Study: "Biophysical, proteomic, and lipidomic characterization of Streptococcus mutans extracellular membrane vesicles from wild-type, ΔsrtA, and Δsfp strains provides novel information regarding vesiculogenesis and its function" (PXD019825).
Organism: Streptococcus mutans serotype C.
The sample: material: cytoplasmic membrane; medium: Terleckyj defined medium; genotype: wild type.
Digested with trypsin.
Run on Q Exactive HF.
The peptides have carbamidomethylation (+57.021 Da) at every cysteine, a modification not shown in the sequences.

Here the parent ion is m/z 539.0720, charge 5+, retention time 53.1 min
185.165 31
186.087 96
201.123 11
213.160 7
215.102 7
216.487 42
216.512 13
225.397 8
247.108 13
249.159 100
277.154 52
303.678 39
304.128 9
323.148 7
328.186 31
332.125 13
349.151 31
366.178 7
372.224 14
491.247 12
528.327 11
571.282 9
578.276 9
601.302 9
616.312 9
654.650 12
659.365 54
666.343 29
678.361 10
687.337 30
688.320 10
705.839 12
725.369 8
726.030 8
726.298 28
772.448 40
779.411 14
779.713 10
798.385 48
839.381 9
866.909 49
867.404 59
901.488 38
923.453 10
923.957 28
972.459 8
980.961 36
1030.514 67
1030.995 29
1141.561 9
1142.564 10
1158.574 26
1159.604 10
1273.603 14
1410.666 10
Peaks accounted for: y17(2+) 1030.514; y14(2+) 13C 867.404; y5 659.365; y14(2+) 866.909; y13(2+) 798.385; y6 772.448; y7 901.488; y16(2+) 980.961; int(GQY) 349.151; int(LVD) 328.186; y17(3+) 687.337; y9 1158.574; y3 372.224; y10 1273.603; y11(2+) 705.839; int(YLVD) 491.247; y4 528.327; y15(2+) 923.453; y9-17 13C 1142.564; y11 1410.666; y9-17(2+) 571.282; y14(3+) 578.276; y9-17 1141.561; y16-17(2+) 972.459; int(DIH) 366.178; int(HGQ) 323.148
Proposed sequence: AVGQYLVDIHGQHDQEELMRPQK
Match confidence: 99%
Runners-up: none found
Mods: none
Explained intensity: 50%
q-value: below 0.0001
Protein: DNA repair protein RecN (recN, A0AAX1K0N0)
Position in protein: 119-141
Species: Streptococcus mutans
Neutral mass: 2690.324 Da